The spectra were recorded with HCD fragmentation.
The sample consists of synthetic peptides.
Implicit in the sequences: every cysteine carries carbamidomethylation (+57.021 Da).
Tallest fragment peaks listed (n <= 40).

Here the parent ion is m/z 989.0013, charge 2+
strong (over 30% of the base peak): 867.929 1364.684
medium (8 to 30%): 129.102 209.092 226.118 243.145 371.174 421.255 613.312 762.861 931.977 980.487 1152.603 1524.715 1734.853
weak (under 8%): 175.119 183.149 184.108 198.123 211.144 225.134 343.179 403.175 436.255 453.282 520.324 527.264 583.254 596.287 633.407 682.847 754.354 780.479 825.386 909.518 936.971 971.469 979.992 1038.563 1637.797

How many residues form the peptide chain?
16 residues.

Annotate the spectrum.
175.119 → y1
421.255 → y3
520.324 → y4
633.407 → y5
780.479 → y6
909.518 → y7
1038.563 → y8
1152.603 → y9
1364.684 → y11
682.847 → y11^2
1524.715 → y12
762.861 → y12^2
1637.797 → y13
1734.853 → y14
867.929 → y14^2
931.977 → y15^2
243.145 → b2
453.282 → b4
613.312 → b5
825.386 → b7
754.354 → y12-NH3^2
225.134 → b2-H2O
226.118 → b2-NH3
436.255 → b4-NH3
596.287 → b5-NH3
979.992 → precursor-H2O^2
980.487 → precursor-NH3^2
183.149 → PL-CO internal
211.144 → PL internal
371.174 → PLC internal
583.254 → PLCPD internal

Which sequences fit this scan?
- NKPLCPDNEEFIVFVR - 0.99

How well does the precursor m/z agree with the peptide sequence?
Calculated m/z 988.9986 implies an error of +2.8 ppm.